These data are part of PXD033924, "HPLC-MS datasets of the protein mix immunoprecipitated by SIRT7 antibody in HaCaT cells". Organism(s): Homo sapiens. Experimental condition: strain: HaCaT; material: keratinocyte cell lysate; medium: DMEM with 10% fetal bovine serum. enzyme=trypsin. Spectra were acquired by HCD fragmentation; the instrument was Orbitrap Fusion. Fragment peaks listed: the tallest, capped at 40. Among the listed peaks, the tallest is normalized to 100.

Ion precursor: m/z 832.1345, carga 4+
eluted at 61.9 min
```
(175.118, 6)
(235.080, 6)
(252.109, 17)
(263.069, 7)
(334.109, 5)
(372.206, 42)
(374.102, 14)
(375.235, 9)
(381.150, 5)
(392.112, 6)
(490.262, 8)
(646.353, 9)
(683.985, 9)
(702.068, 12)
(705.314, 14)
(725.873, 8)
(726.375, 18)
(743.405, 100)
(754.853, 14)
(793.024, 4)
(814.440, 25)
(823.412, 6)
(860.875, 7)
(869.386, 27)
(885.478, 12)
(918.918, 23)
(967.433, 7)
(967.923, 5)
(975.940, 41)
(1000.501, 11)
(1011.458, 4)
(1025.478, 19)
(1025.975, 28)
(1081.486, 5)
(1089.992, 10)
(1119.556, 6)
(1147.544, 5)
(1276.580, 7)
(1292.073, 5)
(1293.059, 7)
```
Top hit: NHEEEMNALRGQVGGDVNVEM[+15.9949]DAAPGVDLSR
Confidence in the match: 0.99
Monoisotopic mass: 3324.5099 Da
Mass error: -0.3 ppm
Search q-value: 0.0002
Taxon: Homo sapiens
Neutral mass: 3324.509 Da
Peaks accounted for: y7 (743.405), y7(2+) (372.206), b18(2+) (975.940), b19(2+) 13C (1025.975), b16(2+) (869.386), y8 (814.440), b17(2+) (918.918), b19(2+) (1025.478), y7-17 (726.375), b2 (252.109), int. EM[+15.9949]D-18 (374.102), b12(2+) (705.314), b13(2+) (754.853), y9 (885.478), y10 (1000.501), b20(2+) (1089.992), y6 (646.353), y3 (375.235), b19(3+) (683.985), y4 (490.262), y12 (1276.580), b16-17(2+) (860.875), b18-17(2+) (967.433), int. M[+15.9949]D (263.069), int. EM[+15.9949]D (392.112), b2-17 (235.080), y1 (175.118), b3 (381.150), int. M[+15.9949]DA (334.109), b20-17(2+) (1081.486), b24(2+) (1292.073), y11 (1147.544)